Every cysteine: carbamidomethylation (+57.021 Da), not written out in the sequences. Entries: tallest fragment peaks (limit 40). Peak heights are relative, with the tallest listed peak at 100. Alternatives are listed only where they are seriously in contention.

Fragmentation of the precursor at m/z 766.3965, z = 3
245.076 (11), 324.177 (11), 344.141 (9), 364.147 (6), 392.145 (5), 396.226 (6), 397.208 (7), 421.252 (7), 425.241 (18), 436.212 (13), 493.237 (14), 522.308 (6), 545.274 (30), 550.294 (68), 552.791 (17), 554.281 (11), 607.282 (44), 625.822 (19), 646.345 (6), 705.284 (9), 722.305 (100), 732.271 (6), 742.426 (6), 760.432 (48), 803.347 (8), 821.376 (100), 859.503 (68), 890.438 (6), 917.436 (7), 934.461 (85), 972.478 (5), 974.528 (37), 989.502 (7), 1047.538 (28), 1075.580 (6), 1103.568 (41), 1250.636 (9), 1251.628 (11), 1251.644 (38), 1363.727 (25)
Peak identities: 436.212 [y(4)]; 493.237 [y(5) +G]; 607.282 [y(6) +N]; 722.305 [y(7) +D]; 821.376 [y(8) +V]; 934.461 [y(9) +I]; 1047.538 [y(10) +I]; 421.252 [b(4)]; 550.294 [b(5) +E]; 324.177 [b(6)++ +P]; 760.432 [b(7) +L]; 859.503 [b(8) +V]; 974.528 [b(9) +D]; 1103.568 [b(10) +E]; 1250.636 [b(11) +F]; 625.822 [b(11)++]; 1363.727 [b(12) +I]; 705.284 [y(7)-NH3]; 917.436 [y(9)-NH3]; 742.426 [b(7)-H2O]; 1075.580 [a(10)]; 245.076 [internal-DE]; 344.141 [internal-VDE]; 392.145 [internal-DEF]; 425.241 [internal-PLVD]; 554.281 [internal-PLVDE]; 1251.628 [b(11) iso1]
Sequence: HVLAEPLVDEFIIVDNGSSSR
Reliability: 99%
Mods: none | Theoretical neutral mass: 2296.1699 Da | Error: -1.0 ppm | Cleavages seen: 14 of 20 | Protein match: Rhamnosyl transferase (CCNA_00497, A0A0H3C6Z5) | Order not fixed by the main ion series: H1-A4, S18-R21

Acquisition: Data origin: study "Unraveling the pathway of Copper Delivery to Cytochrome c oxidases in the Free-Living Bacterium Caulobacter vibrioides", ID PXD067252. Sample: Caulobacter vibrioides NA1000. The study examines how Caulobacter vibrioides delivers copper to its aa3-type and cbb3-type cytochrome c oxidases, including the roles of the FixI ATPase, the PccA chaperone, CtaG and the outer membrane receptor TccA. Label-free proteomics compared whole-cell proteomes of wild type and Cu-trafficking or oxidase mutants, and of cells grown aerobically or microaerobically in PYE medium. Recorded for this sample: strain: NA1000; material: whole cells. The peptides come from proteins digested with trypsin. Instrument | timsTOF Pro.